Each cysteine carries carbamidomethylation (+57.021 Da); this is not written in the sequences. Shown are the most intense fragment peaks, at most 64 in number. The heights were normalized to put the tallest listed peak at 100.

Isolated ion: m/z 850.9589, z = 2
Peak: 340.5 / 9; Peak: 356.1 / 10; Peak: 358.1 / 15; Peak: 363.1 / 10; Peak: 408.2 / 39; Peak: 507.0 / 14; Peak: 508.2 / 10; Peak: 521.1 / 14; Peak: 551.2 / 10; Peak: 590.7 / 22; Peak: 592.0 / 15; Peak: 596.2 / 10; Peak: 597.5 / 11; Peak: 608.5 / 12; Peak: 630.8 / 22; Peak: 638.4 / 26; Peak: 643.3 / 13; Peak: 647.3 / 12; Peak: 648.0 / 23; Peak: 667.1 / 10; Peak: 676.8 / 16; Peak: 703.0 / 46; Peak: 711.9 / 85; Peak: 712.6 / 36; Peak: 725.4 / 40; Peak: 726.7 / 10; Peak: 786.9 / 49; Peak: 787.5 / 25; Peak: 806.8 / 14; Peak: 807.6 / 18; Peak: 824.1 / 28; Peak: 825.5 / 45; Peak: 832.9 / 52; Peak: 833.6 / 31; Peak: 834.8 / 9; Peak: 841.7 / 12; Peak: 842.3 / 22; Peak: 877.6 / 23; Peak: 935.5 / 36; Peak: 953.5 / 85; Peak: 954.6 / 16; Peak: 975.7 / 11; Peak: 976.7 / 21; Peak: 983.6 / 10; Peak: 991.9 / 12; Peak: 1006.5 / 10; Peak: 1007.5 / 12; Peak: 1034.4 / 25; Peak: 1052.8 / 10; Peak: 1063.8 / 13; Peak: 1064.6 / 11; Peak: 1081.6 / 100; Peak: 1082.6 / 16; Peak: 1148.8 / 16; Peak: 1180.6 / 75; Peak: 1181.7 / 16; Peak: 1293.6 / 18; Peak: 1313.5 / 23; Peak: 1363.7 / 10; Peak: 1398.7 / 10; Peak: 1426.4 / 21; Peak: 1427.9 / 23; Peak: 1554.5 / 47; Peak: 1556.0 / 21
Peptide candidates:
1) YDEIVKEVSSYLKK (99%)
PTMs: none
Elemental formula: C78H125N17O25
Monoisotopic mass: 1699.9033 Da
Matched intensity: 41%
Backbone bonds with an ion: 10 of 13
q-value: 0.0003
Observed mass: 1699.903 Da
Order not shown by the fragments: Y1-D2, E7-V8, L12-K13
Assignments: 408.2 -> b3; 521.1 -> b4; 551.2 -> y4; 638.4 -> y5; 647.3 -> y11²⁺; 711.9 -> y12²⁺; 725.4 -> y6; 953.5 -> y8; 954.6 -> y8 13C; 1081.6 -> y9; 1082.6 -> y9 13C; 1180.6 -> y10; 1181.7 -> y10 13C; 1293.6 -> y11; 1313.5 -> b11; 1554.5 -> b13

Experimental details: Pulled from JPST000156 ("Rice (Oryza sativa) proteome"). The specimen is from Oryza sativa. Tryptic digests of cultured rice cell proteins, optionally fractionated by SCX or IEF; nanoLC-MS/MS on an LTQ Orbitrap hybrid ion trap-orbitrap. Recorded for this sample: material: undifferentiated cultured cells; extract: tryptic digest. enzyme=trypsin. The data come from LTQ Orbitrap. Expect fragment mass errors of up to 0.5 m/z.